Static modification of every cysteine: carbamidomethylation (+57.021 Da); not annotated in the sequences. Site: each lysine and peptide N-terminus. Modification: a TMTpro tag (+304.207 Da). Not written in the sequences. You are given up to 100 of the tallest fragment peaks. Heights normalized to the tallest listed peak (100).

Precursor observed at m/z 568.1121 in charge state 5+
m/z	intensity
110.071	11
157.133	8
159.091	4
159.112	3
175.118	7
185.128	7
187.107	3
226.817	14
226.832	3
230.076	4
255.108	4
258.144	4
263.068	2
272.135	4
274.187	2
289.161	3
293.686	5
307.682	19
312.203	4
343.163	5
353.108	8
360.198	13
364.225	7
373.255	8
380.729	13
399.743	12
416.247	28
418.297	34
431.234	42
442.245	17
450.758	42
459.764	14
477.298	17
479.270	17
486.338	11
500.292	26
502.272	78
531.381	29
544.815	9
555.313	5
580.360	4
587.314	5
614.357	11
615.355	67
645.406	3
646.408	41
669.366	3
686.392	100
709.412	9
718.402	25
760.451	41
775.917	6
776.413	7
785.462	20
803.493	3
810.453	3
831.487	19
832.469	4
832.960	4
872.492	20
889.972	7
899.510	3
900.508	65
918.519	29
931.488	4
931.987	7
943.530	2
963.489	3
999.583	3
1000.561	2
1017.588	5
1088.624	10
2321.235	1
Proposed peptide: TAHIALM[+15.9949]DIDPTRLEESHIVVR (high, 99%)
Monoisotopic mass: 2835.5238 Da
Share of listed intensity explained: 18%
Cleavages seen: 14 of 21
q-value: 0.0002
Peak assignments:
mz,ion
175.118,y1 +R
274.187,y2 +V
373.255,y3 +V
486.338,y4 +I
312.203,y5^2 +H
718.402,y12^2
479.270,y12^3
775.917,y13^2 +D
555.313,y14^3 +I
889.972,y15^2 +D
963.489,y16^2 +M[+15.9949]
477.298,b2 +TA
614.357,b3 +H
307.682,b3^2
364.225,b4^2 +I
399.743,b5^2 +A
587.314,b8^2 +LM[+15.9949]D
931.488,y16-64^2
110.071,immonium H
776.413,y13^2 isotope
931.987,y16-64^2 isotope
Looks chimeric with: IIDNASVAIAAANR, charge 3, m/z 568.33; its peaks: y2 289.161, y3 360.198, y4 431.234, y5 502.272, b2 531.381, y6 615.355, b3 646.408, y7 686.392, b4 760.451, y8 785.462, b5 831.487, y9 872.492, b6 918.519, y10 943.530, b7 1017.588, b8 1088.624

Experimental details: Digestion enzyme: trypsin. These spectra were measured on Orbitrap Fusion Lumos.